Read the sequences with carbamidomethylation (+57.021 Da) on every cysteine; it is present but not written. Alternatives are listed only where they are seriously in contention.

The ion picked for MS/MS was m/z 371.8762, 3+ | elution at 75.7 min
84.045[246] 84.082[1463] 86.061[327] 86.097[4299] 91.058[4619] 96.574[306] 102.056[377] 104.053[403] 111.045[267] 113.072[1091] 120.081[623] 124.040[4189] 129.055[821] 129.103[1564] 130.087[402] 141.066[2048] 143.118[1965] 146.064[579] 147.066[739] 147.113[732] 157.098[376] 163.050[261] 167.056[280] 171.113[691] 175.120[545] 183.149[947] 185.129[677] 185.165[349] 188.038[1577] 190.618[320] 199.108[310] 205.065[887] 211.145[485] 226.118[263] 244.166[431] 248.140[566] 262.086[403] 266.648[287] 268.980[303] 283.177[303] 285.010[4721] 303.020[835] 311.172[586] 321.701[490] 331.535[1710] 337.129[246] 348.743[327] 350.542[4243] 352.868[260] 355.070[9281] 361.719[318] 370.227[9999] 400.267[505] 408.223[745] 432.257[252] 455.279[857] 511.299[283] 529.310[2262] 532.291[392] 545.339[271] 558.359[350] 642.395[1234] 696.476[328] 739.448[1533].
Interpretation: GM[Oxidation]GLPLERPK [99%]
PTMs: oxidation on M2
Formula: C48H84N14O14S
Calculated mass: 1112.6012 Da
Error: +5.0 ppm
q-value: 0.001
Protein match: Probable citrate synthase, mitochondrial (cts-1, P34575)
Taxon: Caenorhabditis elegans
Explained peaks:
147.113,y(1) +K
244.166,y(2) +P
400.267,y(3) +R
529.310,y(4) +E
642.395,y(5) +L
321.701,y(5)^2
739.448,y(6) +P
370.227,y(6)^2
455.279,y(8)^2 +GL
352.868,y(9)^3 +M[Oxidation]
205.065,b(2) +GM[Oxidation]
262.086,b(3) +G
129.103,y(1)-H2O
130.087,y(1)-NH3
511.299,y(4)-H2O
141.066,b(2)-CH4SO
311.172,b(4)-CH4SO
408.223,b(5)-CH4SO
350.542,precursor-CH4SO^3
84.045,E-H2O immonium
84.082,K-NH3 immonium
86.097,L/I immonium
102.056,E immonium
104.053,M immonium

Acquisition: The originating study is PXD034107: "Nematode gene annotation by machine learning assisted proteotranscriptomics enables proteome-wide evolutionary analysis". The sample analysed here came from Caenorhabditis elegans. Conditions of this sample: fraction: gel slice 7. Cleaved with trypsin. Spectra were acquired by HCD fragmentation; the instrument was Q Exactive.